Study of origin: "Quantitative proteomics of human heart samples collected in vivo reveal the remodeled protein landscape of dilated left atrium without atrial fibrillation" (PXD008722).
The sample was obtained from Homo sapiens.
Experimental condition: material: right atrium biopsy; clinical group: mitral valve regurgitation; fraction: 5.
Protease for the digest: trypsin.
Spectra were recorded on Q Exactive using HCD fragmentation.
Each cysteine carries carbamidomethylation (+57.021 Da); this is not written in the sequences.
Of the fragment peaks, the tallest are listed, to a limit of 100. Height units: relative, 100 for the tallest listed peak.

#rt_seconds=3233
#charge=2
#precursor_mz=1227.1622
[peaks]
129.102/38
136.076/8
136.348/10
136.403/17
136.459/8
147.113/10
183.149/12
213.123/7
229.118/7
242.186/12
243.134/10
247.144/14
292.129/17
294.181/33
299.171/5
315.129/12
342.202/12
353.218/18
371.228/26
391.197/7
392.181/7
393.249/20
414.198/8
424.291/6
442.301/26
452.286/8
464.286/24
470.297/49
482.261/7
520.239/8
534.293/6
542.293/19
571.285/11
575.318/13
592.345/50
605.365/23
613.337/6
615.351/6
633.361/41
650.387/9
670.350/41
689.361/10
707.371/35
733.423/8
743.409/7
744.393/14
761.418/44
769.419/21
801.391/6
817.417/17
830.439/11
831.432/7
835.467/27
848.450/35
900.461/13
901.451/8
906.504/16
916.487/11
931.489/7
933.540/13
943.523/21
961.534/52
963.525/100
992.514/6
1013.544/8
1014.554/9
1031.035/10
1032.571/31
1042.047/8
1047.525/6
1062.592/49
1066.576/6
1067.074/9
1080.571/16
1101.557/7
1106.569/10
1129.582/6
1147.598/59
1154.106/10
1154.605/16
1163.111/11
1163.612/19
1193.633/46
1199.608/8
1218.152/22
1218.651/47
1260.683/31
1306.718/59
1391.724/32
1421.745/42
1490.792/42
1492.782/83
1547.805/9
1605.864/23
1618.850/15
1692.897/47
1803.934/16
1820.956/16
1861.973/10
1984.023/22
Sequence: KLEVYQSIADLMVGAKDQAVFK
Confidence: very high
Modified residues: none; Intensity explained: 86%; Bonds covered: 21 of 21; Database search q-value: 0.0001; From protein: Myosin-binding protein C, cardiac-type (MYBPC3, Q14896); Protein positions: 544-565; Species: Homo sapiens; Precursor neutral mass: 2452.310 Da; Order taken from the database: none
Labelled peaks: 147.113 [y1] | 294.181 [y2] | 393.249 [y3] | 464.286 [y4] | 592.345 [y5] | 707.371 [y6] | 835.467 [y7] | 906.504 [y8] | 963.525 [y9] | 1062.592 [y10] | 1193.633 [y11] | 1306.718 [y12] | 1421.745 [y13] | 1492.782 [y14] | 1605.864 [y15] | 1692.897 [y16] | 1820.956 [y17] | 1984.023 [y18] | 992.514 [y18++] | 1042.047 [y19++] | 1106.569 [y20++] | 1163.111 [y21++] | 242.186 [b2] | 371.228 [b3] | 470.297 [b4] | 633.361 [b5] | 761.418 [b6] | 848.450 [b7] | 961.534 [b8] | 1032.571 [b9] | 1147.598 [b10] | 1260.683 [b11] | 1391.724 [b12] | 1490.792 [b13] | 1547.805 [b14] | 1618.850 [b15] | 1861.973 [b17] | 931.489 [b17++] | 1031.035 [b19++] | 1080.571 [b20++] | 1154.106 [b21++] | 129.102 [y1-H2O] | 575.318 [y5-NH3] | 689.361 [y6-H2O] | 1803.934 [y17-NH3] | 1154.605 [y21-NH3++] | 353.218 [b3-H2O] | 452.286 [b4-H2O] | 615.351 [b5-H2O] | 743.409 [b6-H2O] | 744.393 [b6-NH3] | 830.439 [b7-H2O] | 943.523 [b8-H2O] | 1014.554 [b9-H2O] | 1129.582 [b10-H2O] | 442.301 [a4] | 605.365 [a5] | 733.423 [a6] | 933.540 [a8] | 1218.152 [p-H2O++] | 1218.651 [p-NH3++] | 229.118 [internal EV] | 243.134 [internal LE] | 247.144 [internal VF] | 292.129 [internal YQ] | 299.171 [internal QAV] | 315.129 [internal DQA] | 342.202 [internal LEV] | 391.197 [internal VYQ] | 392.181 [internal EVY] | 414.198 [internal DQAV] | 520.239 [internal EVYQ] | 136.076 [imm. Y] | 1163.612 [y21++ iso1]